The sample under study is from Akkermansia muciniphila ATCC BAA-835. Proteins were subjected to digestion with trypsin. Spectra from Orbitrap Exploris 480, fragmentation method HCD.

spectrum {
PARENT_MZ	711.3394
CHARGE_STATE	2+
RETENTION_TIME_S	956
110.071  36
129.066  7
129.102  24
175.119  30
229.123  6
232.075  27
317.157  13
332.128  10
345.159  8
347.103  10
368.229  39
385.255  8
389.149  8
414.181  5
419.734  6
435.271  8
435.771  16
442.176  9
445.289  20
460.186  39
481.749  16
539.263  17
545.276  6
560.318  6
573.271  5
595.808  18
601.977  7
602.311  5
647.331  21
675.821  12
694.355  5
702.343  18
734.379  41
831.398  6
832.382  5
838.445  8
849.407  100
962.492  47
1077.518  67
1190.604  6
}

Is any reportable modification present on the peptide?
None.

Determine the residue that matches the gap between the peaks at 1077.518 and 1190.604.
The spacing of 113.086 matches leucine or isoleucine (L/I), whose residue mass is 113.084.

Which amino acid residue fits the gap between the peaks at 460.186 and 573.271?
The distance between the peaks is 113.085, which fits the residue mass of leucine or isoleucine (L/I), 113.084.

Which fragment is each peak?
129.066 is b2; 175.119 is y1; 232.075 is b3; 332.128 is internal CLD; 345.159 is b4; 389.149 is internal GCLD; 442.176 is b5-H2O; 445.289 is y4; 460.186 is b5; 481.749 is y9^2; 539.263 is y10^2; 545.276 is a6; 560.318 is y5; 573.271 is b6; 595.808 is y11^2; 675.821 is y13^2; 734.379 is y7; 831.398 is y8-H2O; 832.382 is y8-NH3; 849.407 is y8; 962.492 is y9; 1077.518 is y10; 1190.604 is y11

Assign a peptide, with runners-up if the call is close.
AGCLDIDSSDKAAR [99%]